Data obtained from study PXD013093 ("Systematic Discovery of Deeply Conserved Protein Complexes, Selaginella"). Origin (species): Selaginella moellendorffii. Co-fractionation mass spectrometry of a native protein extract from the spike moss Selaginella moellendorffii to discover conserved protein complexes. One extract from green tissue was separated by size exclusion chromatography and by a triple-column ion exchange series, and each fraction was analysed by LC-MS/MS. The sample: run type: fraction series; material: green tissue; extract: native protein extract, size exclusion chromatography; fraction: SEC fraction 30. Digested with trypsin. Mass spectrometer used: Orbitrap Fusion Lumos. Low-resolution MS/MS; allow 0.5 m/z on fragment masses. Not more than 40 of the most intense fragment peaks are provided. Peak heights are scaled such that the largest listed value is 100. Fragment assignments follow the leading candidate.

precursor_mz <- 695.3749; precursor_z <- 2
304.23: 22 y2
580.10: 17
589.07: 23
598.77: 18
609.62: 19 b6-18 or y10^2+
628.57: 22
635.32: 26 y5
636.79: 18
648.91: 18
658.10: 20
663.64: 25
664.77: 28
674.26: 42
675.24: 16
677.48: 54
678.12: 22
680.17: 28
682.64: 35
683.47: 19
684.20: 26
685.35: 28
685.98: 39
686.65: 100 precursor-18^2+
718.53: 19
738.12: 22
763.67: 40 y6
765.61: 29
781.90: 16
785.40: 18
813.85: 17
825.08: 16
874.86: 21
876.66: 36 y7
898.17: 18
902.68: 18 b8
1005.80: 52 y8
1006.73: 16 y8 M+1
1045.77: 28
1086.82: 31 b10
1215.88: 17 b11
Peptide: ATVLELQM[Oxidation]AIER
Confidence: firm
Modified residues: oxidation on M8
Calculated mass: 1388.7334 Da
Precursor error: +1.4 ppm
Bond coverage: 7 of 11
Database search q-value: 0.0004
Observed mass: 1388.735 Da
Order not shown by the fragments: A1-L4, A9-I10